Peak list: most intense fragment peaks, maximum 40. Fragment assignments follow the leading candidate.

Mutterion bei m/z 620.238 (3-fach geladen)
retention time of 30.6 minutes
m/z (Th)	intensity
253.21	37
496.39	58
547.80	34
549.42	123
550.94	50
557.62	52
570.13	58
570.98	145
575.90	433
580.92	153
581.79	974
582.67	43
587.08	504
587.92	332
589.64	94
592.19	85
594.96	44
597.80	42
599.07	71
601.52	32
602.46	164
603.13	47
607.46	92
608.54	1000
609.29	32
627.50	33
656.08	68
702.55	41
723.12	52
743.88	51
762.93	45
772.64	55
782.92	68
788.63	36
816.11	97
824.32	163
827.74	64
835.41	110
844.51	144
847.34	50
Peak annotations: 743.88 is y12(2+), 816.11 is y14(2+), 844.51 is y15(2+), 835.41 is y15-18(2+)
Best match: GNGSGGS[Phospho]RENS[Phospho]TVDFSK 30%; or GNGSGGS[Phospho]RENST[Phospho]VDFSK 15%; or GNGSGGSRENS[Phospho]T[Phospho]VDFSK 15%; or GNGSGGSRENS[Phospho]TVDFS[Phospho]K 15%
Localization is not certain.
Precursor neutral mass: 1857.692 Da

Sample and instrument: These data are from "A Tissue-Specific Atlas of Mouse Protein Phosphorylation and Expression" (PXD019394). organism=Mus musculus. The sample: run type: fraction series; material: testis; extract: phosphopeptides, SCX-IMAC enrichment; fraction: 5. Cleaved with trypsin. Precursors were fragmented using CID; instrument: LTQ Orbitrap. Expect fragment mass errors of up to 0.5 m/z.